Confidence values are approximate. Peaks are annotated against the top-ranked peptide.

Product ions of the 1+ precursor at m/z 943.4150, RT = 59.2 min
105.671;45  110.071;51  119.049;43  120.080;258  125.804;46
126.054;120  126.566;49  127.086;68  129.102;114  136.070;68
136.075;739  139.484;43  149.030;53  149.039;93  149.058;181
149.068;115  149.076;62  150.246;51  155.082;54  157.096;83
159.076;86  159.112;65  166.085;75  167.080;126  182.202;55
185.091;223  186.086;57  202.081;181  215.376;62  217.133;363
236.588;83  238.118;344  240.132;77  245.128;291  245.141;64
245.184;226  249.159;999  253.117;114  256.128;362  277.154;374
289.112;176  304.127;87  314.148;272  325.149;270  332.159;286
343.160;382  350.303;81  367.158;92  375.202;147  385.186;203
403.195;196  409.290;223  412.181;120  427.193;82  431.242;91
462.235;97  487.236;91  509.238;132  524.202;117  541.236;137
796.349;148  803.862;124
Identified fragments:
166.085 y1
253.117 y2
367.158 y3
796.349 y8
245.128 b2
332.159 b3
403.195 b4
385.186 b4-H2O
217.133 a2
375.202 a4
238.118 int. PSA-H2O
256.128 int. PSA
289.112 int. SSN
343.160 int. PSAS
120.080 imm F
Best match: FPSASSNSF - secure, 99%
Modified residues: none; Formula: C42H58N10O15; Monoisotopic mass: 942.4083 Da; Precursor error: -0.6 ppm; Share of listed intensity explained: 34%; Cleavages seen: 7 of 8; Source protein: C3a anaphylatoxin chemotactic receptor (C3AR1, Q16581); Location: 297-305; Order taken from the database: none

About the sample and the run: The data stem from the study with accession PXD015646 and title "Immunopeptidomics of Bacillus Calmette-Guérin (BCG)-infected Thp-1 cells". The study looks for mycobacterial peptides presented by HLA molecules on THP-1 macrophages infected with BCG, to find new tuberculosis vaccine antigens. HLA class I (W6/32) peptides were eluted from infected cells under several conditions (live or heat-killed BCG, with or without IFN-gamma plus anti-IL10, harvested at 1 or 7 days). Each sample was split into two HPLC fraction pools. Experimental condition: organism: Homo sapiens infected with Mycobacterium bovis BCG; strain: THP-1; material: macrophage-like cells (PMA-differentiated); treatment: infection with BCG-GFP; extract: HLA class I-bound peptides (W6/32 immunoprecipitation); fraction: pooled odd HPLC fractions. The peptides were analyzed without enzymatic digestion. Measured on Orbitrap Fusion Lumos.